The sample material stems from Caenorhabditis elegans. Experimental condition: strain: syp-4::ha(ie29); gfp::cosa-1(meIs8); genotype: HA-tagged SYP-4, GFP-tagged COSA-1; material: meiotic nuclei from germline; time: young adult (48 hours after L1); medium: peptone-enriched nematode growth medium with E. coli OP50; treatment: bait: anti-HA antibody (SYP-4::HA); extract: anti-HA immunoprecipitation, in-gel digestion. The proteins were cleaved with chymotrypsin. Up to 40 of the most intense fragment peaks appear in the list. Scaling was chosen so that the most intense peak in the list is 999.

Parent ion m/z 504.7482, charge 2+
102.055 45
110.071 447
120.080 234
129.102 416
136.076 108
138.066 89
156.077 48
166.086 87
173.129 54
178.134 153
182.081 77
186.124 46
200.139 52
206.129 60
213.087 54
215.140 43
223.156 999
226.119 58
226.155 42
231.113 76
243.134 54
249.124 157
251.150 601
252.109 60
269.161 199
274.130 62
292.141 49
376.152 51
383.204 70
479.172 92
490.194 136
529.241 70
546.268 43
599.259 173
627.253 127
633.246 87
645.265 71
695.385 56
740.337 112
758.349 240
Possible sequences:
1. HLPDYNHL (98%)
Mods: none
Theoretical neutral mass: 1007.4825 Da
Precursor mass error: -0.6 ppm
Explained intensity: 58%
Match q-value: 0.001
Species: Caenorhabditis elegans
Order not shown by the fragments: H1-L2, P3-D4, H7-L8
Peak labels:
102.055 45 unassigned
110.071 447 immonium H
120.080 234 unassigned
129.102 416 unassigned
136.076 108 immonium Y
138.066 89 unassigned
156.077 48 unassigned
166.086 87 unassigned
173.129 54 unassigned
178.134 153 unassigned
182.081 77 unassigned
186.124 46 unassigned
200.139 52 unassigned
206.129 60 unassigned
213.087 54 internal PD
215.140 43 unassigned
223.156 999 a2
226.119 58 unassigned
226.155 42 unassigned
231.113 76 unassigned
243.134 54 unassigned
249.124 157 unassigned
251.150 601 b2
252.109 60 internal NH
269.161 199 y2
274.130 62 unassigned
292.141 49 unassigned
376.152 51 internal PDY
383.204 70 y3
479.172 92 unassigned
490.194 136 internal PDYN
529.241 70 y4-NH3
546.268 43 y4
599.259 173 unassigned
627.253 127 internal PDYNH
633.246 87 unassigned
645.265 71 unassigned
695.385 56 unassigned
740.337 112 b6
758.349 240 y6